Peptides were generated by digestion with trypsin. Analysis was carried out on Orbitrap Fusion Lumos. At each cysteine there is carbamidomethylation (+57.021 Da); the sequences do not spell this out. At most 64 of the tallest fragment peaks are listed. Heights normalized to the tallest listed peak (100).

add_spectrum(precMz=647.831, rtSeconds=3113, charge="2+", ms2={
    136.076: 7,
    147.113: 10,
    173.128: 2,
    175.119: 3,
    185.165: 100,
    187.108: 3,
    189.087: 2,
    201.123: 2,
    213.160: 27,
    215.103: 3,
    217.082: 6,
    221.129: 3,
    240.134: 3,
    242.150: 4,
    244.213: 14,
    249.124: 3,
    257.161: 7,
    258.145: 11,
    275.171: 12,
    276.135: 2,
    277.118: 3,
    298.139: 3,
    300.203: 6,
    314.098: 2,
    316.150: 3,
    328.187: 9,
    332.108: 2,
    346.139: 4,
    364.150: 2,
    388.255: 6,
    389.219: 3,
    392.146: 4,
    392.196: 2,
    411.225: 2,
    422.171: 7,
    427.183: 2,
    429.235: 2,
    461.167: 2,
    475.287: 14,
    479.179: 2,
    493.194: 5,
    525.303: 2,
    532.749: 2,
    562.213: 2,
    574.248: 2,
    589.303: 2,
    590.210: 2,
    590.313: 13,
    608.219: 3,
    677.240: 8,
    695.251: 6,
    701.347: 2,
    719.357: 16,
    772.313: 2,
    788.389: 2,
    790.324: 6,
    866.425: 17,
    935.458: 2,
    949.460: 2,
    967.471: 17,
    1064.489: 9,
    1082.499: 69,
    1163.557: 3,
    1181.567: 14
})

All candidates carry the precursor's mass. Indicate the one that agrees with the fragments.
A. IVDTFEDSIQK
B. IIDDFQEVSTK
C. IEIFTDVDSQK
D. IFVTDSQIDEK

A = IVDTFEDSIQK.

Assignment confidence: 99%
Assigned peaks:
147.11 → y1
173.13 → internal SI-CO
185.17 → a2
187.11 → internal VD-CO
189.09 → internal DT-CO
201.12 → internal SI
213.16 → b2
215.10 → internal VD
217.08 → internal DT
221.13 → internal TF-CO
242.15 → internal IQ
249.12 → internal TF
257.16 → y2-H2O
258.15 → y2-NH3
275.17 → y2
277.12 → internal FE
298.14 → internal VDT-H2O
314.10 → internal EDS-H2O
316.15 → internal VDT
328.19 → b3
332.11 → internal EDS
346.14 → internal DTF-H2O
364.15 → internal DTF
388.26 → y3
392.15 → internal FED
411.23 → b4-H2O
429.24 → b4
475.29 → y4
479.18 → internal FEDS
493.19 → internal DTFE
532.75 → y9-H2O(2+)
590.31 → y5
701.35 → y6-H2O
719.36 → y6
866.43 → y7
949.46 → y8-H2O
967.47 → y8
1064.49 → y9-H2O
1082.50 → y9
1163.56 → y10-H2O
1181.57 → y10